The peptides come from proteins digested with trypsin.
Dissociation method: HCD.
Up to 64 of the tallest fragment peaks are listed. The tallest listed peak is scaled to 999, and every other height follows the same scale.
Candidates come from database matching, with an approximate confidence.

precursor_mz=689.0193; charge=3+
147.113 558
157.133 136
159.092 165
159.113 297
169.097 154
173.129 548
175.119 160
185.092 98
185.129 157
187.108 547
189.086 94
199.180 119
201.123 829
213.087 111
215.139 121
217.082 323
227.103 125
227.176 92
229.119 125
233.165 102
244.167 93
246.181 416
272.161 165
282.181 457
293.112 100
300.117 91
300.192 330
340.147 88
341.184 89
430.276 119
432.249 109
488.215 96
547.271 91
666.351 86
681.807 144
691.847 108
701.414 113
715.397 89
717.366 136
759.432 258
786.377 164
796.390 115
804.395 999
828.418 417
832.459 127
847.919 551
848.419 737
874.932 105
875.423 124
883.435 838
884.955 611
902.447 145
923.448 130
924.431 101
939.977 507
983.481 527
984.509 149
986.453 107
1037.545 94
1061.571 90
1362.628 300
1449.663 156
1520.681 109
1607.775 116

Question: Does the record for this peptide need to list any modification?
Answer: No, none.

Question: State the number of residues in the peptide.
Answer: A total of 18 residues.

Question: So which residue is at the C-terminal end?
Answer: Residue: lysine (K).

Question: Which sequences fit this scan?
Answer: VSLASPEMIREWSFGEVK (0.99)

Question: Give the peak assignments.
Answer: y1 = 147.113, int(LA-CO) = 157.133, imm(W) = 159.092, a2 = 159.113, b2-H2O = 169.097, int(SL-CO) = 173.129, int(SP) = 185.092, int(LA) = 185.129, b2 = 187.108, int(SL) = 201.123, int(PE) = 227.103, int(EV) = 229.119, y2 = 246.181, int(SLA) = 272.161, b3-H2O = 282.181, b3 = 300.192, y4 = 432.249, y6 = 666.351, b12-NH3²⁺ = 691.847, y13²⁺ = 804.395, y14²⁺ = 847.919, y14²⁺ 13C = 848.419, y15-NH3²⁺ = 874.932, y15²⁺ = 883.435, y16²⁺ = 939.977, y17²⁺ = 983.481, y13 = 1607.775

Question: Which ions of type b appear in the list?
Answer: b2 and b3.

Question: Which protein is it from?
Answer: DNA-directed RNA polymerase subunit beta' (rpoC, Q6MJ10, Bdellovibrio bacteriovorus), residues 22 to 39.

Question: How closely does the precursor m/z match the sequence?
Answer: Calculated m/z: 689.0189; error: +0.5 ppm.

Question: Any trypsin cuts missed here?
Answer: 1 left uncut: after R10.